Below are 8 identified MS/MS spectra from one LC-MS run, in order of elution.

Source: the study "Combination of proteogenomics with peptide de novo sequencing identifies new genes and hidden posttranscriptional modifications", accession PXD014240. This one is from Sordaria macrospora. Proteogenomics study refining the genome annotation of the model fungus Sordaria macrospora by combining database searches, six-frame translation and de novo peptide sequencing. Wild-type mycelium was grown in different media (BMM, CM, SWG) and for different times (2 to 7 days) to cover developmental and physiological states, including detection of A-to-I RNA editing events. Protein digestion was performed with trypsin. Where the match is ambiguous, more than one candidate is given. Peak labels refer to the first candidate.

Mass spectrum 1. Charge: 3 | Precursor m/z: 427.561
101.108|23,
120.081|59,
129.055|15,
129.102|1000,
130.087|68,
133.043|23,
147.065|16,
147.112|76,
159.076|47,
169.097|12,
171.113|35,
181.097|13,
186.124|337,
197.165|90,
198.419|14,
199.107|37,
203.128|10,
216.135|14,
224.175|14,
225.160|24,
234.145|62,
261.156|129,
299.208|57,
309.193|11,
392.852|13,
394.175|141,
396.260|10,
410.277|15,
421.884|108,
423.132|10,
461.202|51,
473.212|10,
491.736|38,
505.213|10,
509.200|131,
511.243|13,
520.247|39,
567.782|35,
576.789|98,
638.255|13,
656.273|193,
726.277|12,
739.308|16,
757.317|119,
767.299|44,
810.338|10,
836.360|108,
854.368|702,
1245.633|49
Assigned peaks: 147.112 y1 +K, 234.145 y2 +S, 394.175 y3 +C(cam), 509.200 y4 +D, 656.273 y5 +F, 757.317 y6 +T, 854.368 y7 +P, 491.736 y8^2 +K, 520.247 y9^2 +G, 576.789 y10^2 +L, 299.208 b3 +KLG, 567.782 b10^2, 129.102 y1-H2O, 130.087 y1-NH3, 216.135 y2-H2O, 638.255 y5-H2O, 739.308 y6-H2O, 836.360 y7-H2O, 511.243 y9-H2O^2, 224.175 b2-H2O, 225.160 b2-NH3, 410.277 b4-NH3, 101.108 a1, 421.884 p-NH3^3, 171.113 LG internal, 181.097 PT-H2O internal, 186.124 GK internal, 199.107 PT internal, 396.260 LGKP internal, 423.132 FDC(cam) internal, 461.202 PTFD internal, 120.081 imm(F), 133.043 imm(C(cam))
First choice: KLGKPTFDC(cam)SK
ID confidence: near certain
Modified residues: carbamidomethylation on C9
Species: Sordaria macrospora
Observed mass: 1279.661 Da

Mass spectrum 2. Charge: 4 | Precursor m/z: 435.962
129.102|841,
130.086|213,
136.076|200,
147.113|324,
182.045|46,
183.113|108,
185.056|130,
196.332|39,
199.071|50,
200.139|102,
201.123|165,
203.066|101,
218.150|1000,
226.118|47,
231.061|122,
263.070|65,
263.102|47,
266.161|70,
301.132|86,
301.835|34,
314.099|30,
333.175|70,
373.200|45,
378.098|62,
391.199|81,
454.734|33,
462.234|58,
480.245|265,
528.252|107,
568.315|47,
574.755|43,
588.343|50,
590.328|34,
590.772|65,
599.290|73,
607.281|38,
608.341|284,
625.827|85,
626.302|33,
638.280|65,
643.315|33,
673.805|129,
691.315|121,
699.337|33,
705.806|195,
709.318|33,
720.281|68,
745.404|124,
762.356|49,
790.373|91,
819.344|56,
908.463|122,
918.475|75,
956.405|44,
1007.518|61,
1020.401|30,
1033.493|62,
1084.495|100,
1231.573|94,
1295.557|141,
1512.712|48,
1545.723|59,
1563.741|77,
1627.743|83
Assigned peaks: 147.113 y1 +K, 218.150 y2 +A, 333.175 y3 +D, 480.245 y4 +F, 608.341 y5 +K, 745.404 y6 +H, 373.200 y6^2, 908.463 y7 +Y, 454.734 y7^2, 1007.518 y8 +V, 568.315 y9^2 +K, 625.827 y10^2 +D, 699.337 y11^2 +M(ox), 1512.712 y12 +D, 1627.743 y13 +D, 762.356 b12^2, 129.102 y1-H2O, 130.086 y1-NH3, 200.139 y2-H2O, 462.234 y4-H2O, 590.328 y5-H2O, 1563.741 y13-CH4SO, 201.123 a2, 203.066 DD-CO internal, 231.061 DD internal, 263.070 DM(ox) internal, 263.102 FD internal, 266.161 HK internal, 301.132 YH internal, 378.098 DDM(ox) internal, 391.199 KFD internal, 528.252 HKFD internal, 136.076 imm(Y)
First choice: LDDM(ox)DKVYHKFDAK
ID confidence: near certain
Modified residues: oxidation on M4
Species: Sordaria macrospora
Observed mass: 1739.819 Da

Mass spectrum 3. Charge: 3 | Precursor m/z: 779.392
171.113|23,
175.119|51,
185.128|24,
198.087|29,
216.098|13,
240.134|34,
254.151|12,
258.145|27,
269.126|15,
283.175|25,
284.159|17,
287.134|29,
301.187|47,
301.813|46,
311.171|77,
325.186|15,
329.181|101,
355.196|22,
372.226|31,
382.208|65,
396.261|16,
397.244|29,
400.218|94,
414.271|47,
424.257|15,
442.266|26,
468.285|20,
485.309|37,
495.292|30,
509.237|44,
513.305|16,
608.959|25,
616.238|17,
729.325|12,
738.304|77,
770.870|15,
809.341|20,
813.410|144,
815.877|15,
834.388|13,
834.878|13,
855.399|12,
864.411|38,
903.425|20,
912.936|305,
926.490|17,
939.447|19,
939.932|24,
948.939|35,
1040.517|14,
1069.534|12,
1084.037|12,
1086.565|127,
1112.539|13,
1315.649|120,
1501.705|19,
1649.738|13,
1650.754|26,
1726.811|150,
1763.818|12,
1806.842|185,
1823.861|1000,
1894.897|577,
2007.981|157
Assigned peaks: 175.119 y1 +R, 1086.565 y10, 1501.705 y14, 1726.811 y16 +PQ, 1823.861 y17 +P, 1894.897 y18 +A, 2007.981 y19 +I, 171.113 b2 +LG, 258.145 b3 +S, 329.181 b4 +A, 442.266 b5 +I, 513.305 b6 +A, 1763.818 b19, 1069.534 y10-NH3, 855.399 y16-NH3^2, 1806.842 y17-NH3, 903.425 y17-H2O^2, 939.447 y18-NH3^2, 240.134 b3-H2O, 311.171 b4-H2O, 424.257 b5-H2O, 495.292 b6-H2O, 301.187 a4, 414.271 a5, 485.309 a6, 185.128 AI internal, 198.087 GSA-H2O internal, 216.098 GSA internal, 509.237 PPQAD internal
First choice: LGSAIAPPQADNDAAAGNEELRR
ID confidence: near certain
Modified residues: none
Species: Sordaria macrospora
Observed mass: 2335.154 Da

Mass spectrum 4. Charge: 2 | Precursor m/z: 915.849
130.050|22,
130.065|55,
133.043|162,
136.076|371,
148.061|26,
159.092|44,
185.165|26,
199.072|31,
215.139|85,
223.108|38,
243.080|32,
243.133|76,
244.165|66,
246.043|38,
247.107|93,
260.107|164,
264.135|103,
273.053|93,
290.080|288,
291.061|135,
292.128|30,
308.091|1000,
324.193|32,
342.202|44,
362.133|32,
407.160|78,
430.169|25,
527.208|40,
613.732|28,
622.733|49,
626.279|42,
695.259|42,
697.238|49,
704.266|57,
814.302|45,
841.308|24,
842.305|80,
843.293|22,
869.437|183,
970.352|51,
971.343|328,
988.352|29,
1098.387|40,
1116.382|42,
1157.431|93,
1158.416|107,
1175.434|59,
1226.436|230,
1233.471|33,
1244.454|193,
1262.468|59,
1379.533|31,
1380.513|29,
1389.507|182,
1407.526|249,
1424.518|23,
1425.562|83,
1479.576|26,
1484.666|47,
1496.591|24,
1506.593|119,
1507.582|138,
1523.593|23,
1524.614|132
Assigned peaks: 148.061 y1 +E, 308.091 y2 +C(cam), 407.160 y3 +V, 292.128 b2 +QY, 430.169 b7^2, 988.352 b8 +E, 1424.518 b11 +WSY, 1523.593 b12 +V, 130.050 y1-H2O, 290.080 y2-H2O, 704.266 b6-H2O, 841.308 b7-H2O, 842.305 b7-NH3, 970.352 b8-H2O, 971.343 b8-NH3, 1157.431 b9-NH3, 1244.454 b10-NH3, 622.733 b10-NH3^2, 1407.526 b11-NH3, 1506.593 b12-NH3, 264.135 a2, 260.107 VC(cam) internal, 133.043 imm(C(cam)), 136.076 imm(Y), 159.092 imm(W)
First choice: QYGDEEHEWSYVC(cam)E
ID confidence: very likely
Modified residues: carbamidomethylation on C13
Species: Sordaria macrospora
Observed mass: 1829.683 Da

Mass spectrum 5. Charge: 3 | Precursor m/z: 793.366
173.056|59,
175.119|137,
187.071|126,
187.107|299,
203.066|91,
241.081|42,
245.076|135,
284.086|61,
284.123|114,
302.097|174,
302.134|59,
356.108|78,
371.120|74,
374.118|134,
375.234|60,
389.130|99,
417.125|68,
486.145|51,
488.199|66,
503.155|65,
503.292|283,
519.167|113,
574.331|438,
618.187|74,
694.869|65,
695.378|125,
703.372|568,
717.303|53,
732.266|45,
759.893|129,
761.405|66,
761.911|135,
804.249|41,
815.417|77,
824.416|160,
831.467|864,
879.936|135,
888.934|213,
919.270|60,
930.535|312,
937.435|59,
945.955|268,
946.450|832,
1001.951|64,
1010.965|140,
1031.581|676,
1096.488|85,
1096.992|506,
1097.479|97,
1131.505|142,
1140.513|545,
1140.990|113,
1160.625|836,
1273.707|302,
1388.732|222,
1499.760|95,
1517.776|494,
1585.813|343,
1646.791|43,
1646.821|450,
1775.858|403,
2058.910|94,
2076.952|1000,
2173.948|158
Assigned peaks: 175.119 y1 +R, 375.234 y3 +SL, 503.292 y5 +GA, 574.331 y6 +A, 703.372 y7 +E, 831.467 y8 +K, 930.535 y9 +V, 1031.581 y10 +T, 1160.625 y11 +E, 1273.707 y12 +I, 1388.732 y13 +D, 694.869 y13^2, 1517.776 y14 +E, 1646.821 y15 +E, 1775.858 y16 +E, 945.955 y17^2 +D, 2076.952 y19 +GE, 1096.488 y20^2 +D, 187.107 b2 +VS, 302.134 b3 +D, 488.199 b5 +GE, 732.266 b7 +DE, 1499.760 y14-H2O, 937.435 y17-NH3^2, 1001.951 y18-NH3^2, 1131.505 y21-NH3^2, 284.123 b3-H2O, 173.056 DG internal, 187.071 GE internal, 203.066 SD internal, 245.076 ED internal, 284.086 DGE-H2O internal, 302.097 DGE internal, 356.108 EDE-H2O internal, 374.118 EDE internal, 389.130 SDGE internal, 417.125 DGED internal
First choice: VSDGEDEEEDIETVKEAGASLR
ID confidence: near certain
Modified residues: none
Species: Sordaria macrospora
Observed mass: 2377.076 Da

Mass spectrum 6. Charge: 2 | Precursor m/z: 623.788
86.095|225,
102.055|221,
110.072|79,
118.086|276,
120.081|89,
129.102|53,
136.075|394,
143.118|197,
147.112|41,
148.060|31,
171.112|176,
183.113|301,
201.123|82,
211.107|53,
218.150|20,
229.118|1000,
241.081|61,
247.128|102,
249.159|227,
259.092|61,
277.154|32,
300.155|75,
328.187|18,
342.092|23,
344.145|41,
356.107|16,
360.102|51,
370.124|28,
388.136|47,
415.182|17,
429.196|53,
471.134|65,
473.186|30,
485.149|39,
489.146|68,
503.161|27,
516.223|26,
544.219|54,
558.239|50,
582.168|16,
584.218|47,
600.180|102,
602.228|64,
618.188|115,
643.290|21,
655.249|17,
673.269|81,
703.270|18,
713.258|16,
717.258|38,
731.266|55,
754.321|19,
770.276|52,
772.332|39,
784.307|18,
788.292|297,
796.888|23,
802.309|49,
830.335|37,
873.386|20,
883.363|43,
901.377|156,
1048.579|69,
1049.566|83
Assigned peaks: 118.086 y1 +V, 247.128 y2 +E, 171.112 b2 +AV, 300.155 b3 +E, 429.196 b4 +E, 558.239 b5 +E, 673.269 b6 +D, 788.292 b7 +D, 901.377 b8 +I, 229.118 y2-H2O, 328.187 y3-H2O, 655.249 b6-H2O, 770.276 b7-H2O, 883.363 b8-H2O, 143.118 a2, 873.386 a8, 241.081 EE-H2O internal, 259.092 EE internal, 342.092 EDD-H2O internal, 344.145 DDI internal, 360.102 EDD internal, 370.124 EEE-H2O internal, 388.136 EEE internal, 473.186 EDDI internal, 489.146 EEDD internal, 503.161 EEED internal, 86.095 imm(L/I), 102.055 imm(E)
First choice: AVEEEDDIVEV
ID confidence: near certain
Modified residues: none
Species: Sordaria macrospora
Observed mass: 1245.561 Da

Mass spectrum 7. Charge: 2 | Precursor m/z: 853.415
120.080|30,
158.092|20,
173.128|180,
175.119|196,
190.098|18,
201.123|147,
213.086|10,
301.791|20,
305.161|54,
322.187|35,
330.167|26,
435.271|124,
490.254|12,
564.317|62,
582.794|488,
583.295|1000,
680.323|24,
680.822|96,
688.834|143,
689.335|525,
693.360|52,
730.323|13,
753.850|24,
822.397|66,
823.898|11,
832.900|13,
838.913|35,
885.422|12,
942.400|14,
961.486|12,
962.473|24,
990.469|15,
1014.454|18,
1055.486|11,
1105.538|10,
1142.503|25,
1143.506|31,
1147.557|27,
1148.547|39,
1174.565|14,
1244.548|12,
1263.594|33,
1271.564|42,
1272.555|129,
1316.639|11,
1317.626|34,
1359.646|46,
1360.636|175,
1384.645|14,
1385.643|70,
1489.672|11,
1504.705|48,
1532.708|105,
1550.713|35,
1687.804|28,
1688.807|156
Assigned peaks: 175.119 y1 +R, 322.187 y2 +F, 435.271 y3 +I, 564.317 y4 +E, 693.360 y5 +E, 822.397 y6 +E, 582.794 y8^2 +WR, 688.834 y10^2 +PD, 201.123 b2 +SL, 330.167 b3 +E, 1142.503 b9, 1271.564 b10 +E, 1384.645 b11 +I, 158.092 y1-NH3, 305.161 y2-NH3, 961.486 y7-NH3, 1147.557 y8-NH3, 1359.646 y10-NH3, 680.323 y10-NH3^2, 173.128 a2, 120.080 imm(F), 1143.506 b9+i
First choice: SLEPDWREEEIFR
ID confidence: near certain
Modified residues: none
Species: Sordaria macrospora
Observed mass: 1704.815 Da

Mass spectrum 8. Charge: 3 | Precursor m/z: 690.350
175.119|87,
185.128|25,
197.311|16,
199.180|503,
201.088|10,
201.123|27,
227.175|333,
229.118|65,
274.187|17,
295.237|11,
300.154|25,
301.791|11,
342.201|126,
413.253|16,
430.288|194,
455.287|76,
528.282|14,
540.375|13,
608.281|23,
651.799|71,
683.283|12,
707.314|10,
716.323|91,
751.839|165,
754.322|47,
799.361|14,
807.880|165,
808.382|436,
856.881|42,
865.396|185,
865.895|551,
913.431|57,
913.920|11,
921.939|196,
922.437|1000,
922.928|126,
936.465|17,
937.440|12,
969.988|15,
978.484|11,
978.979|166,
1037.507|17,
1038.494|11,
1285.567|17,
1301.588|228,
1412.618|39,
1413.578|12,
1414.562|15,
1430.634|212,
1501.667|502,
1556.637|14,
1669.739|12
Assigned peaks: 175.119 y1 +R, 430.288 y3 +VR, 1301.588 y11, 1430.634 y12 +E, 1501.667 y13 +A, 807.880 y14^2 +L, 865.396 y15^2 +D, 921.939 y16^2 +L, 978.484 y17^2 +L, 227.175 b2 +LL, 455.287 b4 +LD, 1037.507 y9-NH3, 1412.618 y12-H2O, 799.361 y14-NH3^2, 856.881 y15-NH3^2, 913.431 y16-NH3^2, 199.180 a2, 185.128 LA internal, 201.088 AE internal, 201.123 LD-CO internal, 229.118 LD internal, 300.154 DLA internal, 342.201 LLD internal
First choice: LLLDLAESC(cam)TSSYADVRR
ID confidence: near certain
Modified residues: carbamidomethylation on C9
Species: Sordaria macrospora
Observed mass: 2068.028 Da